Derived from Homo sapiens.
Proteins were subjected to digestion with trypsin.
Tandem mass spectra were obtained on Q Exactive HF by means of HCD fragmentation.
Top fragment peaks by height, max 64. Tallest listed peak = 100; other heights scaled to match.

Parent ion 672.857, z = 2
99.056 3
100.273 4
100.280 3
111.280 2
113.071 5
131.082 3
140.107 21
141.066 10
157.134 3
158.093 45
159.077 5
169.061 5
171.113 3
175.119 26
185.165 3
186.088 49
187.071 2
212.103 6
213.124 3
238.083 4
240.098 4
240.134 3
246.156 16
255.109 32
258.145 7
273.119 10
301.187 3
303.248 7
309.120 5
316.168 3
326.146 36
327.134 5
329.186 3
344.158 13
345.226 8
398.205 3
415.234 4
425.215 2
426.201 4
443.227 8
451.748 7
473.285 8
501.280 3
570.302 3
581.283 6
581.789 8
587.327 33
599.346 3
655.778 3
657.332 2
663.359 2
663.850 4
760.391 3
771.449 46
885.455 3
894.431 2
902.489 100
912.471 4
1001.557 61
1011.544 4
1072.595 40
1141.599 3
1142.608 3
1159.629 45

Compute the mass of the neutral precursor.
Using (m/z − 1.00728) × 2, the mass is 1343.699 Da.

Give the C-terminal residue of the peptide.
Arginine, i.e. R.

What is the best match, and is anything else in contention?
NASAVMK(+56.03)NQVAR (0.90)

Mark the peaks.
131.082 (internal AS-CO) | 141.066 (internal AS-H2O) | 158.093 (a2) | 159.077 (internal AS) | 169.061 (b2-NH3) | 171.113 (internal AV) | 175.119 (y1) | 186.088 (b2) | 240.134 (internal SAV-H2O) | 246.156 (y2) | 255.109 (b3-H2O) | 258.145 (internal SAV) | 273.119 (b3) | 316.168 (internal MK(+56.03)) | 326.146 (b4-H2O) | 327.134 (b4-NH3) | 344.158 (b4) | 345.226 (y3) | 415.234 (a5) | 425.215 (b5-H2O) | 426.201 (b5-NH3) | 443.227 (b5) | 451.748 (y7 2+) | 473.285 (y4) | 501.280 (y8 2+) | 570.302 (y5-NH3) | 587.327 (y5) | 663.850 (prec-H2O 2+) | 771.449 (y6) | 885.455 (y7-NH3) | 902.489 (y7) | 1001.557 (y8) | 1072.595 (y9) | 1142.608 (y10-NH3) | 1159.629 (y10)

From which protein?
Runt-related transcription factor 2 (RUNX2, Q13950), residues 170 to 181 (other genes whose proteins hold it: 1).

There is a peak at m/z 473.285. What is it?
That peak, m/z 473.285, is y4: the last 4 residues (QVAR), charge 1+.